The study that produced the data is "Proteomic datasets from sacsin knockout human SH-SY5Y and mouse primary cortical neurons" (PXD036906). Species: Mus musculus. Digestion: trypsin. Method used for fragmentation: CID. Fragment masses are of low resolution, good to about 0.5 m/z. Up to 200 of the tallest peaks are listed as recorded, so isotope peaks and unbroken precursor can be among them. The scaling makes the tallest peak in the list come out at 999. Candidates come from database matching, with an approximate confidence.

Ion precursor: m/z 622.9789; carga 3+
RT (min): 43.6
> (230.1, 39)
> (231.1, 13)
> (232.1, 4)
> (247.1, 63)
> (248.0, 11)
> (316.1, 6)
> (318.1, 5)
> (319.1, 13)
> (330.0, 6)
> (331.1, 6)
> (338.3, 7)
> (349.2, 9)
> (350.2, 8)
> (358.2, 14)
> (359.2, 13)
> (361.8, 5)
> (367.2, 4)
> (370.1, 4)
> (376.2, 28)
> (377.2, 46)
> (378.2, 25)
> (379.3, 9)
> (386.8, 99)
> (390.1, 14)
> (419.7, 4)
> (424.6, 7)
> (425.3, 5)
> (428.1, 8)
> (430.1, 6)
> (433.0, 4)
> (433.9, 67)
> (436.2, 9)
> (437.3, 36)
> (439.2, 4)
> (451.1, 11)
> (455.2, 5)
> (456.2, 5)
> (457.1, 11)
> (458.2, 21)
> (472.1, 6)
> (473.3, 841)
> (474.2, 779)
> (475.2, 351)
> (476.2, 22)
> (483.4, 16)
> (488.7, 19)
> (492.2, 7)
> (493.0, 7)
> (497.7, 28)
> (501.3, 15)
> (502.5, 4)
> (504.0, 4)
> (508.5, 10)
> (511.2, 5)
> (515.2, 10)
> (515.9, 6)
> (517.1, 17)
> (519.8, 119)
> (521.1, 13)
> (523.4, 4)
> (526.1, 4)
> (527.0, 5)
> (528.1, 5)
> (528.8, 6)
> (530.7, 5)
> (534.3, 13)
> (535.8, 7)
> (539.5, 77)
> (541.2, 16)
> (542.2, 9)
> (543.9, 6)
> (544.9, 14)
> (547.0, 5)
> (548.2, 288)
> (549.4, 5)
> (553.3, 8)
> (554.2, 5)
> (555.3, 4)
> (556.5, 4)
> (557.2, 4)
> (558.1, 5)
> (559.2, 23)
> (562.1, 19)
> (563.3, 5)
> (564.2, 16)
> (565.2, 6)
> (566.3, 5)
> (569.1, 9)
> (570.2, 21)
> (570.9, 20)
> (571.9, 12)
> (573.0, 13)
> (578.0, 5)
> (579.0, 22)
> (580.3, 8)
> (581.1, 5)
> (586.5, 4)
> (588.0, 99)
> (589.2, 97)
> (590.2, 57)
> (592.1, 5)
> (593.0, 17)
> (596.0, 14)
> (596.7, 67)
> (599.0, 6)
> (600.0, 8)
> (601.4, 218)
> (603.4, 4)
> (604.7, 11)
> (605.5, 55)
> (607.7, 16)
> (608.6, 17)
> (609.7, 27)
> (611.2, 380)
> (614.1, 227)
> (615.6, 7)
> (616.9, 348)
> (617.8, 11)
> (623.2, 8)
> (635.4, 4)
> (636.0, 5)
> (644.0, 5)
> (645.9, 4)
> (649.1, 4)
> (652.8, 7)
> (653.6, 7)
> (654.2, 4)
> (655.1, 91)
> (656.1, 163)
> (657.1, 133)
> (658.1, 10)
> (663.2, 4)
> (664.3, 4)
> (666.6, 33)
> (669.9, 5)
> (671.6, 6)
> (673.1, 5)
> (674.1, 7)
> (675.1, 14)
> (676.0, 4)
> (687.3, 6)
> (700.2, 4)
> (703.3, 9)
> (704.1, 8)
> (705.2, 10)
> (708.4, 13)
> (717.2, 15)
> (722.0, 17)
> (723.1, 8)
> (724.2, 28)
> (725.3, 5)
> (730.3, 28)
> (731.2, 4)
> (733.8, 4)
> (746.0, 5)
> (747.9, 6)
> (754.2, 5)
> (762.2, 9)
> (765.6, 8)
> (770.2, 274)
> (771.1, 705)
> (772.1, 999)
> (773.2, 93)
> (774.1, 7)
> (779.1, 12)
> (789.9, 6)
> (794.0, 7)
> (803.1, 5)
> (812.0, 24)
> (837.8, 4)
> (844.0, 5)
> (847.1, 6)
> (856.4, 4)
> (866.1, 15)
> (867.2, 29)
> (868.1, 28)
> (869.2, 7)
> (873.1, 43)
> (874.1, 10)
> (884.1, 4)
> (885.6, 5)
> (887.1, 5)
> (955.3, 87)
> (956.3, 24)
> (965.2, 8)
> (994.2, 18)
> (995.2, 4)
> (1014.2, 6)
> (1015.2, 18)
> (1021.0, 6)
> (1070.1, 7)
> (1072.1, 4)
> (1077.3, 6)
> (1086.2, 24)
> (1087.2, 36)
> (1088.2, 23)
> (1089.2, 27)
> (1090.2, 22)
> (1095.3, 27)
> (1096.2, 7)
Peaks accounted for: 772.1 = y7, 386.8 = y7^2, 437.3 = y8^2 +T, 655.1 = y12^2, 559.2 = b3 +(tmt)-TPM, 548.2 = b8^2, 588.0 = b9-H2O^2, 616.9 = precursor-H2O^3, 773.2 = y7 M+1
Proposed sequence: (tmt)-TPMYGSQTPLQDGSR
Certainty: 0.99
PTMs: a TMT 6/10/11-plex tag on the N-terminus; Molecular formula: C76[13C]4H128N21[15N]O27S; Theoretical neutral mass: 1865.9145 Da; Matched intensity: 24%; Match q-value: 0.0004; Protein: Transcription elongation factor SPT5 (Supt5h, O55201); Protein positions: 778-792; Residues the ladder does not order: T1-M3, Y4-Q7, P9-R15